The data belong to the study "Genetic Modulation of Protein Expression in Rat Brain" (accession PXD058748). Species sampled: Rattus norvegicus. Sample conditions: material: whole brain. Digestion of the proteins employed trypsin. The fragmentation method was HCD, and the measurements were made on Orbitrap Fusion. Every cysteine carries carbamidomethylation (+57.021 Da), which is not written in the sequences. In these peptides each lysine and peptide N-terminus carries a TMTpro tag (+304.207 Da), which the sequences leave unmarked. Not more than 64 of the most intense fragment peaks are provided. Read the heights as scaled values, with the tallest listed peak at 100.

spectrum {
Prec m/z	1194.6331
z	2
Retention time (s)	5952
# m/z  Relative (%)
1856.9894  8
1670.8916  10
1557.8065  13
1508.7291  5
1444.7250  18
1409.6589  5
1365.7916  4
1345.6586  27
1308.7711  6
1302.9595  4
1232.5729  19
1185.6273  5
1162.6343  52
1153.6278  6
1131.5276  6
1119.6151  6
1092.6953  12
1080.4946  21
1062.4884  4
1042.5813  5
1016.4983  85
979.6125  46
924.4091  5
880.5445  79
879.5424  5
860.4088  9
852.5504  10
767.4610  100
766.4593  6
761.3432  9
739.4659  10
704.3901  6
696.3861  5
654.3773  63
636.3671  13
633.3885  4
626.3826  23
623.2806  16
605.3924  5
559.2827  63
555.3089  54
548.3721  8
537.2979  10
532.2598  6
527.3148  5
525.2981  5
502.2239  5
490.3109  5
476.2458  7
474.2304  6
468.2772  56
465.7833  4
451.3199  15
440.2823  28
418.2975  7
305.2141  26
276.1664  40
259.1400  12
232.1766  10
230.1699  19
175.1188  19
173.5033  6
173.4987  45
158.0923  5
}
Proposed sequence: YSVLLVLTDGVVSDM(+15.99)AETR (prob. 99%)
Mods: oxidation on M15
Chemical formula: C98[13C]7H175N23[15N]2O35S
Matched intensity: 84%
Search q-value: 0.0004
Protein match: Copine-6 (Cpne6, A6KH05)
Position in protein: 435-453
Species: Rattus norvegicus
Fragment annotation: y1-17 = 158.0923 | y1 = 175.1188 | y2-17 = 259.1400 | y2 = 276.1664 | whole tag = 305.2141 | a1 = 440.2823 | b1 = 468.2772 | y4 = 476.2458 | a2 = 527.3148 | b2-18 = 537.2979 | b2 = 555.3089 | y5-64 = 559.2827 | y5 = 623.2806 | a3 = 626.3826 | b3-18 = 636.3671 | b3 = 654.3773 | a4 = 739.4659 | y7-64 = 761.3432 | b4 = 767.4610 | a5 = 852.5504 | y8-64 = 860.4088 | b5 = 880.5445 | y8 = 924.4091 | b6 = 979.6125 | y10-64 = 1016.4983 | y10-18 = 1062.4884 | y10 = 1080.4946 | b7 = 1092.6953 | y11-64 = 1131.5276 | precursor-64(2+) = 1162.6343 | precursor-18(2+) = 1185.6273 | y12-64 = 1232.5729 | b9 = 1308.7711 | y13-64 = 1345.6586 | b10 = 1365.7916 | y13 = 1409.6589 | y14-64 = 1444.7250 | y14 = 1508.7291 | y15-64 = 1557.8065 | y16-64 = 1670.8916 | y18-64 = 1856.9894